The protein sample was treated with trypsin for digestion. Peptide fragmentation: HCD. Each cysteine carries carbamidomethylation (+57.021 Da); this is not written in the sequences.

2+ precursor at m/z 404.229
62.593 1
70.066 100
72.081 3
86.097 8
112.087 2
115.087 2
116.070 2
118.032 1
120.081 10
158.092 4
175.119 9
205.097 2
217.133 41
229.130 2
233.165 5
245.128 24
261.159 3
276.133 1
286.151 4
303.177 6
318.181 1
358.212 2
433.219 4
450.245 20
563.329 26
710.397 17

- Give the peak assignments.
  175.119 -> y1+ +R, 303.177 -> y3+ +GA, 450.245 -> y4+ +F, 563.329 -> y5+ +I, 710.397 -> y6+ +F, 245.128 -> b2+ +PF, 358.212 -> b3+ +I, 158.092 -> y1-NH3+, 229.130 -> y2-NH3+, 286.151 -> y3-NH3+, 433.219 -> y4-NH3+, 217.133 -> a2+, 205.097 -> int. FG, 233.165 -> int. FI-CO, 261.159 -> int. FI, 276.133 -> int. FGA, 318.181 -> int. IFG, 70.066 -> imm(P), 86.097 -> imm(L/I), 112.087 -> imm(R-NH3), 120.081 -> imm(F)

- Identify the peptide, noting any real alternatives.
  - PFIFGAR | 99%

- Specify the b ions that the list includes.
  b2 and b3.

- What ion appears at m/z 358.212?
  Peak at m/z 358.212, assigned b3+: the first 3 residues (PFI), charge 1+.

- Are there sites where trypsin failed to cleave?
  Count: 0.